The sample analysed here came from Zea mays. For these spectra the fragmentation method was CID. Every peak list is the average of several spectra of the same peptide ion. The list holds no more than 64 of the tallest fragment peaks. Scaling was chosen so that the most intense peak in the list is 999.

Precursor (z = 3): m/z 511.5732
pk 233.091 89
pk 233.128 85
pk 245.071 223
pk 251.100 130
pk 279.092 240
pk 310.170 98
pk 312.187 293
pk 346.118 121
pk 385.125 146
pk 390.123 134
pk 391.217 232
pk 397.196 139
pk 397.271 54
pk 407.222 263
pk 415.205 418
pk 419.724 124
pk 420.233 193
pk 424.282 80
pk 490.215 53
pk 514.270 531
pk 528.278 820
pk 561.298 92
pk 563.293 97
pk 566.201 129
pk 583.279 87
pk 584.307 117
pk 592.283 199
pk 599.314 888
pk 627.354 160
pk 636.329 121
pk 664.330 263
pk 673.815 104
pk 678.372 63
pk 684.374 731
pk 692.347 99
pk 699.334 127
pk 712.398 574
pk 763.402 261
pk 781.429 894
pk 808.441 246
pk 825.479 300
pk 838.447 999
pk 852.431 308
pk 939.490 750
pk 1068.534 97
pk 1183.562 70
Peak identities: 838.447 y8, 781.429 y7, 939.490 y9, 684.374 y6, 514.270 y4, 415.205 y3, 279.092 internal-YD, 391.217 y7++, 245.071 internal-DE, 592.283 y11++, 627.354 y5, 397.196 y3-H2O, 251.100 internal-YD-CO, 419.724 y8++, 346.118 internal-DET, 673.815 y12++, 1068.534 y10, 583.279 y11-H2O++, 1183.562 y11
Best hit: GEYDETGPGIVHMK
Est. probability: 0.99
Chemical formula: C66H101N17O23S
Calculated monoisotopic mass: 1531.6977 Da
Matched intensity: 51%
Protein match: Actin-1 (ACT1, P02582)
Location: 360-373
Protein's organism: Zea mays